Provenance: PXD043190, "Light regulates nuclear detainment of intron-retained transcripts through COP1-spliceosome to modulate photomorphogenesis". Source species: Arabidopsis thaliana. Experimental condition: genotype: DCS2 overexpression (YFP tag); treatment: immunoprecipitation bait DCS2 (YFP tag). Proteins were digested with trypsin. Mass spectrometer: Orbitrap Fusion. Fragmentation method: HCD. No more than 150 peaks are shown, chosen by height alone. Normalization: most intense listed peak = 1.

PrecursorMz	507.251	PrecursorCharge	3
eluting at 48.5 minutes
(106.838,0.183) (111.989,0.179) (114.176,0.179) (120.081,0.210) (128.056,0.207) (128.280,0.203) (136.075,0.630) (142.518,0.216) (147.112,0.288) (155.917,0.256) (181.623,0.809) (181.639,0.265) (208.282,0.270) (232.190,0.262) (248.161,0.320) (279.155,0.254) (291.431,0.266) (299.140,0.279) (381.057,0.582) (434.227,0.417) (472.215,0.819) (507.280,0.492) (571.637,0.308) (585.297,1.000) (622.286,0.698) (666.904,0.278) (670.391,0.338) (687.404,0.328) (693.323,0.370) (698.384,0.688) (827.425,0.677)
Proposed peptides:
- ARDELLEAGMADTK: 99%
Mods: none | Formula: C62H106N18O24S | Share of listed intensity explained: 46% | Bonds covered: 8 of 13 | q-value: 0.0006 | Neutral mass: 1518.731 Da | Specificity: one end was not made by the enzyme | Residues whose order the peaks leave open: A1-E4, G9-M10, A11-D12
Assignments:
147.112,y1
248.161,y2
434.227,y4
622.286,y6
693.323,y7
472.215,b4
585.297,b5
698.384,b6
827.425,b7
670.391,a6